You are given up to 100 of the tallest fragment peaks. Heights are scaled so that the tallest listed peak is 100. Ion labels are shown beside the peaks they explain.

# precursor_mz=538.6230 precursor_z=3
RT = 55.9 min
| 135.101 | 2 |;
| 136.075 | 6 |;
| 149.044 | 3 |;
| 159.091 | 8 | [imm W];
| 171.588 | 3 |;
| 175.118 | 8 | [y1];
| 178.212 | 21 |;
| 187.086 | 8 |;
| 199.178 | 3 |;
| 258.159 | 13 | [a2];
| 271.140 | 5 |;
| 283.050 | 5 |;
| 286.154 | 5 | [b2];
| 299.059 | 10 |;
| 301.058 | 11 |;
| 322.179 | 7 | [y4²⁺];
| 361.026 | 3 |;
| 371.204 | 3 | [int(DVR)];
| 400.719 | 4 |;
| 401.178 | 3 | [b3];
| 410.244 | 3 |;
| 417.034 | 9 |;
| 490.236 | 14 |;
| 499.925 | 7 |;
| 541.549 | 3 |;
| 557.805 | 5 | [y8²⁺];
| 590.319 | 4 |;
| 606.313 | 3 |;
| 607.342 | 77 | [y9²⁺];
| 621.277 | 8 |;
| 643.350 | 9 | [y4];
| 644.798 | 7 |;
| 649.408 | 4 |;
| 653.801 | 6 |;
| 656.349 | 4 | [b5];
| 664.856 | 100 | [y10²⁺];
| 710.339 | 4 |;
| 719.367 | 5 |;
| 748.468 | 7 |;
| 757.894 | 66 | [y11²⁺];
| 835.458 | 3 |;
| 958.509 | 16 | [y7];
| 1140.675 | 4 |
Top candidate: VWDVRPFAPK[GG]ER (0.99)
Modifications: a diglycine remnant of ubiquitin on K10
Elemental formula: C74H112N22O19
Share of listed intensity explained: 65%
Backbone bonds with an ion: 7 of 11
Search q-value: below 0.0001
Organism: Homo sapiens
Precursor neutral mass: 1612.847 Da
Residues whose order the peaks leave open: P6-A8, P9-E11

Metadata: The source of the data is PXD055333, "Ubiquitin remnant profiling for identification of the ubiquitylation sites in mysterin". organism=Homo sapiens. The sample: strain: HEK293T; material: cells; genotype: mysterin RING finger and ATPase mutant (H4014N/K2426A/K2775A) overexpression; extract: K-ε-GG ubiquitin remnant peptide enrichment. For digestion, trypsin was used. The peptide ions were fragmented by HCD; the mass spectrometer was Orbitrap Fusion Lumos.